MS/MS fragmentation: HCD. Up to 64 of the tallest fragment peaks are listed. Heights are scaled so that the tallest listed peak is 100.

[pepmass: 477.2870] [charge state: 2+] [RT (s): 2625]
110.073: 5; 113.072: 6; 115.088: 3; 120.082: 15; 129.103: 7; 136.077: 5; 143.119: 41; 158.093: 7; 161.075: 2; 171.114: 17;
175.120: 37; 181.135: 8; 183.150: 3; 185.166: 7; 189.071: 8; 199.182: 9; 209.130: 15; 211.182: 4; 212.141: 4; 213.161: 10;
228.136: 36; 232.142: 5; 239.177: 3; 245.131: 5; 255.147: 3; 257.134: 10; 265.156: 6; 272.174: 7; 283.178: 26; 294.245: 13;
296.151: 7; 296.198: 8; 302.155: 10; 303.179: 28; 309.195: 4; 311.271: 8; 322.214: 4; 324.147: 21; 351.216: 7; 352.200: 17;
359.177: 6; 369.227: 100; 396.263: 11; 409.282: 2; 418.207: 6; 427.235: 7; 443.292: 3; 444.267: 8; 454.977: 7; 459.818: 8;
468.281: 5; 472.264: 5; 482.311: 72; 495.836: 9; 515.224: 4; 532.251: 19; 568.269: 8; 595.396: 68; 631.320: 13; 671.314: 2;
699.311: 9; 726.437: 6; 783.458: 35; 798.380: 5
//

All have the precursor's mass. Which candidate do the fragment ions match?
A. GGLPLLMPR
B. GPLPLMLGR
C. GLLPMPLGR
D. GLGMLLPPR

Choice D, GLGMLLPPR.

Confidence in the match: very high, 99%
Identified fragments:
- y1, 175.12
- y2, 272.17
- y3, 369.23
- y4, 482.31
- y5, 595.40
- y6, 726.44
- y7, 783.46
- b2, 171.11
- b3, 228.14
- b4, 359.18
- b5, 472.26
- y1-17, 158.09
- y2-17, 255.15
- y3-18, 351.22
- y3-17, 352.20
- a2, 143.12
- a5, 444.27
- precursor-18^2+, 468.28
- int(GM-28), 161.08
- int(GM), 189.07
- int(ML), 245.13
- int(LGM), 302.16